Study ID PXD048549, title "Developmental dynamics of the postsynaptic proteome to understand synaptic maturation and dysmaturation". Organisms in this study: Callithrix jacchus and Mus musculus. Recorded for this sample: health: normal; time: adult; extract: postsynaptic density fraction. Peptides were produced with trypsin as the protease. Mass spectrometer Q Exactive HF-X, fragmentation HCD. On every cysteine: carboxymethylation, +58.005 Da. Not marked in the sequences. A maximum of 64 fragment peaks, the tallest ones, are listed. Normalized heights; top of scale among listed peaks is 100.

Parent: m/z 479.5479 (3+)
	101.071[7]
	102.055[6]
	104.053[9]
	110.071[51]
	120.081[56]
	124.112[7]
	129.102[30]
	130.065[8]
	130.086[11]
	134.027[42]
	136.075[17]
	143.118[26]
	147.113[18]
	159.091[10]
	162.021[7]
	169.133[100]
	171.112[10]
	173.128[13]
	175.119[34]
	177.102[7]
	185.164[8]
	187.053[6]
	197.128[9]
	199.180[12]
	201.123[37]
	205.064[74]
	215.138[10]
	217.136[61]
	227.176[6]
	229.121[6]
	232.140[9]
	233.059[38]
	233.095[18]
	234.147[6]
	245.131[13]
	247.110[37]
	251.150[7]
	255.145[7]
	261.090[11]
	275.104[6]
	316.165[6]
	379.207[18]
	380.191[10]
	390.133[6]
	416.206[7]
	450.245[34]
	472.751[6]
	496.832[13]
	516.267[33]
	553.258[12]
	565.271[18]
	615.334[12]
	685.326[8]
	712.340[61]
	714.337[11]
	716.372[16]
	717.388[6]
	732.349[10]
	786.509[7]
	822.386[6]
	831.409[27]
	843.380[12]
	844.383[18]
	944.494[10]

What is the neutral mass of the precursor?
It comes to 1435.622 Da, via (m/z − 1.00728) × 3.

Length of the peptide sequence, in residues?
It has 12 residues.

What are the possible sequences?
CAVCLDTVHFGR (99%)

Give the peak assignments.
{"110.071": "imm H", "120.081": "imm F", "134.027": "a1+", "175.119": "y1+", "205.064": "a2+", "232.140": "y2+", "233.059": "b2+", "379.207": "y3+", "390.133": "int(CLD)", "416.206": "y7++", "472.751": "y8++", "516.267": "y4+", "553.258": "y9++", "615.334": "y5+", "831.409": "y7+", "944.494": "y8+"}

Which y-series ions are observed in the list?
y1, y2, y3, y4, y5, y7, y8 and y9.

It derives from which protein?
Citron Rho-interacting kinase (Cit, P49025, Mus musculus), residues 1402 to 1413; the same sequence is also encoded elsewhere (other genes: 1).

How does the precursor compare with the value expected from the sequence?
Compared with the calculated m/z (479.5481), the error amounts to -0.4 ppm.